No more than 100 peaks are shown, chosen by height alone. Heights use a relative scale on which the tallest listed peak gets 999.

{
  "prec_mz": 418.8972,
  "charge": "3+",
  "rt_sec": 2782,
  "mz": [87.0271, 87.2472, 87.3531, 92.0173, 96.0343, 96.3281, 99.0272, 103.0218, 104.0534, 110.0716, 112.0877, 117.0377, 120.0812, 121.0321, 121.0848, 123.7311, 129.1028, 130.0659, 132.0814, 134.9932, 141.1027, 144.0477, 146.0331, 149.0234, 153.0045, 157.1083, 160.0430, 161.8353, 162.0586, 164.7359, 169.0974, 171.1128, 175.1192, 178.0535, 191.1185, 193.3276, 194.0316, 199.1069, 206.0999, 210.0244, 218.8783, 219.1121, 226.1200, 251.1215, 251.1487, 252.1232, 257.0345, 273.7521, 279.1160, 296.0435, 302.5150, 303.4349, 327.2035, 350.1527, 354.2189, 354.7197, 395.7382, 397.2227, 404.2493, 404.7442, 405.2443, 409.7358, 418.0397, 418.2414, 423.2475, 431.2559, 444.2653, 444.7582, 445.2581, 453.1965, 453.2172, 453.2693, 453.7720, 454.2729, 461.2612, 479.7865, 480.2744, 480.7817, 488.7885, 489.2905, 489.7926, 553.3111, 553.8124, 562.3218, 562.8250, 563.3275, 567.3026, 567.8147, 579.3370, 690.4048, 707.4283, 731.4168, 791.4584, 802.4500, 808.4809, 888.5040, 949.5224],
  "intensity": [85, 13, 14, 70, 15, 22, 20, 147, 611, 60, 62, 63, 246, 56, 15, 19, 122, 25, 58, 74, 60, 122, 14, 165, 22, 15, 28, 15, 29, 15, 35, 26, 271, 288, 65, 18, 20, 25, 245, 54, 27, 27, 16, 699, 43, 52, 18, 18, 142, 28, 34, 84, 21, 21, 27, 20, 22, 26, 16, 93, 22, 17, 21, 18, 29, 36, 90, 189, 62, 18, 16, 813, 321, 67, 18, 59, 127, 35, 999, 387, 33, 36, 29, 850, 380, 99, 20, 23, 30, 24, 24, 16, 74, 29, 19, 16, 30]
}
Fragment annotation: 488.7885: y8^2+; 562.3218: y9^2+; 453.2693: y7^2+; 251.1215: a2; 104.0534: immonium M; 489.2905: y8^2+ M+1; 562.8250: y9^2+ M+1; 453.7720: y7^2+ M+1; 175.1192: y1; 120.0812: immonium F; 444.7582: y7-17^2+; 279.1160: b2; 480.2744: y8-17^2+; 563.3275: y9^2+ M+2; 404.7442: y6^2+; 444.2653: y7-18^2+; 791.4584: y6-17; 454.2729: y7^2+ M+2; 191.1185: int FA-28; 112.0877: immonium R-17; 445.2581: y7-17^2+ M+1; 141.1027: int AP-28; 479.7865: y8-18^2+; 252.1232: a2 M+1; 553.3111: y9-18^2+; 169.0974: int AP; 302.5150: y7^3+; 489.7926: y8^2+ M+2; 579.3370: y4; 553.8124: y9-18^2+ M+1; 354.2189: y5^2+; 219.1121: int FA; 171.1128: int PT-28; 199.1069: int PT; 707.4283: y5; 690.4048: y5-17; 405.2443: y6^2+ M+1; 395.7382: y6-18^2+; 350.1527: b3; 327.2035: int PTK; 354.7197: y5^2+ M+1; 808.4809: y6; 461.2612: y3-17; 888.5040: y7-17; 731.4168: int PTKTFR; 121.0848: immonium F M+1; 157.1083: y1-18
Candidate: MFAPTKTFRR
Confidence in the match: 99%
Monoisotopic mass: 1253.6703 Da
Explained intensity: 75%
Backbone bonds with an ion: 7 of 9
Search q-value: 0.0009
Protein match: Large ribosomal subunit protein uL4 C-terminal domain-containing protein (Dvir\GJ10395, B4M6G6)
Protein's organism: Drosophila virilis
Precursor neutral mass: 1253.670 Da

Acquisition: Taxon: Drosophila virilis. The sample: treatment: FLAG-only control pull-down; extract: anti-FLAG affinity purification, on-bead tryptic digest. The protease used was trypsin. Mass spectrometer Q Exactive HF, fragmentation HCD.